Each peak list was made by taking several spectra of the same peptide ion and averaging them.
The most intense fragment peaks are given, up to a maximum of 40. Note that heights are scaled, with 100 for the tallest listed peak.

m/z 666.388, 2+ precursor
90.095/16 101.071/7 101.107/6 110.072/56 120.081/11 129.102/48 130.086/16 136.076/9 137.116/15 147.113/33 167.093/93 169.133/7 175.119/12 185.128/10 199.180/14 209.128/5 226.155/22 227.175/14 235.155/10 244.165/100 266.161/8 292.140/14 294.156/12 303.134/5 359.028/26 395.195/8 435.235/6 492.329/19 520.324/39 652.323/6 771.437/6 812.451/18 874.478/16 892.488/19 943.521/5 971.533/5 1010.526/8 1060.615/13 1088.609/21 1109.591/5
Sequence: LLVH(+57.02)PSTSPVPK 0.90
PTMs: carbamidomethylation on H4
Elemental formula: C61H102N16O17
Calculated monoisotopic mass: 1330.7609 Da
Explained intensity: 65%
Bonds covered: 5 of 11
Assignments:
  101.11 imm. K
  110.07 imm. H
  129.10 y1-H2O
  130.09 y1-NH3
  147.11 y1
  199.18 a2
  226.16 y2-H2O
  227.18 b2
  244.17 y2
  266.16 int(VH(+57.02)-CO)
  292.14 int(H(+57.02)P)
  294.16 int(VH(+57.02))
  492.33 a4
  520.32 b4
  812.45 y8
  874.48 b8-H2O
  892.49 b8
  971.53 b9-H2O
  1060.62 a10
  1088.61 b10

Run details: The biological source of the sample is Escherichia coli. Fragmentation mode: HCD.